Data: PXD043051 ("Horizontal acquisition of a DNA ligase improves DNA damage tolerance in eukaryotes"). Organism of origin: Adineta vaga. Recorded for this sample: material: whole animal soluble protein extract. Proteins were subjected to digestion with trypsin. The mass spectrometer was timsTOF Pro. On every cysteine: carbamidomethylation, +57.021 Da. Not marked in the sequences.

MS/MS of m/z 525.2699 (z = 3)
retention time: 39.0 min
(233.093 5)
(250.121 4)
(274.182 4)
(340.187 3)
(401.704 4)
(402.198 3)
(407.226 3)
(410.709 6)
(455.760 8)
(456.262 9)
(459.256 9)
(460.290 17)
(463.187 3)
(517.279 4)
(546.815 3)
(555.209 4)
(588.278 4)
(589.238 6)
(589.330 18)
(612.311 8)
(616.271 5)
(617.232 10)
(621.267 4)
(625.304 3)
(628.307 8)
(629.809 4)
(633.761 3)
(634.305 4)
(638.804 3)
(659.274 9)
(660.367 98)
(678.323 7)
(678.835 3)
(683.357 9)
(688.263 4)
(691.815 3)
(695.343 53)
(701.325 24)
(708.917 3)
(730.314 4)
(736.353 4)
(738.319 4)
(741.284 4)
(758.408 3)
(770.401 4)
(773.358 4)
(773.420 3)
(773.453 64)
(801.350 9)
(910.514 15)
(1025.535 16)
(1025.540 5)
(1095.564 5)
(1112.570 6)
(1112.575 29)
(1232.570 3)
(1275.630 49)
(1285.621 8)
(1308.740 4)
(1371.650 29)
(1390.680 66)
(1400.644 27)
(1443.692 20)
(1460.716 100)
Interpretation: LANYSDHLAESVVR (99%)
Molecular formula: C68H108N20O23 | Mass error: -1.1 ppm | Matched intensity: 60% | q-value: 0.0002 | Measured neutral mass: 1572.788 Da
Peaks accounted for: 460.29 is y4 | 589.33 is y5 | 660.37 is y6 | 773.45 is y7 | 910.51 is y8 | 455.76 is y8 2+ | 1025.54 is y9 | 1112.57 is y10 | 1275.63 is y11 | 695.34 is y12 2+ | 1460.72 is y13 | 801.35 is b7 | 629.81 is y11-NH3 2+ | 1371.65 is y12-H2O | 1443.69 is y13-NH3 | 773.36 is a7 | 456.26 is y8 2+ M+1